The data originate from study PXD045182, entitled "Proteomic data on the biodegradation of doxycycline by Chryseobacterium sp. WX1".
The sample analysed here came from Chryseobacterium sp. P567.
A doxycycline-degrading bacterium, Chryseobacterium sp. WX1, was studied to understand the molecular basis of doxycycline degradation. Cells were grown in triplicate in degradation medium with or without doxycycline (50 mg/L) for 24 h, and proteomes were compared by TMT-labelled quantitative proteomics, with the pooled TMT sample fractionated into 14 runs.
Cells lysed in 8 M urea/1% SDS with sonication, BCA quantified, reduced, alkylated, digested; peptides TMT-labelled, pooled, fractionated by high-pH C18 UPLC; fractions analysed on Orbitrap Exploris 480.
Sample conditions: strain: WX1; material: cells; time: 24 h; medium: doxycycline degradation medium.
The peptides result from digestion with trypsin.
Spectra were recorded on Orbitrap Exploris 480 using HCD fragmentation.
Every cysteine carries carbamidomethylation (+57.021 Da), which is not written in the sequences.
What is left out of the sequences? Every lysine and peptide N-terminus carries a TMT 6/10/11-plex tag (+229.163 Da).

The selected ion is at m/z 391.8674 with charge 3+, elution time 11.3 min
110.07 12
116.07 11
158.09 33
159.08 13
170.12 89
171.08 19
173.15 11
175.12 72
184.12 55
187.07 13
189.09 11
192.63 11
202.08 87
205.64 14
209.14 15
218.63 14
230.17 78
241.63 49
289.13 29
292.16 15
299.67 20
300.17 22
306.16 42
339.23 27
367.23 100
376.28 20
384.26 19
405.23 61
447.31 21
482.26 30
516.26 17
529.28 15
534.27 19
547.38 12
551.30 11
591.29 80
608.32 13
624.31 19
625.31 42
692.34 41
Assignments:
m/z 175.12: y1 +R
m/z 306.16: y2 +M
m/z 405.23: y3 +V
m/z 534.27: y4 +E
m/z 591.29: y5 +G
m/z 692.34: y6 +T
m/z 367.23: b1 +H
m/z 184.12: b1 2+
m/z 482.26: b2 +N(deam)
m/z 241.63: b2 2+
m/z 292.16: b3 2+ +T
m/z 158.09: y1-NH3
m/z 289.13: y2-NH3
m/z 516.26: y4-H2O
m/z 339.23: a1
m/z 159.08: internal TG
m/z 187.07: internal GE
m/z 110.07: immonium H
m/z 230.17: cleaved tag
Candidate peptides:
1) HN(deam)TGEVMR - 99%
Mods: deamidation on N2
Monoisotopic mass: 1172.5811 Da
Backbone bonds with an ion: 7 of 7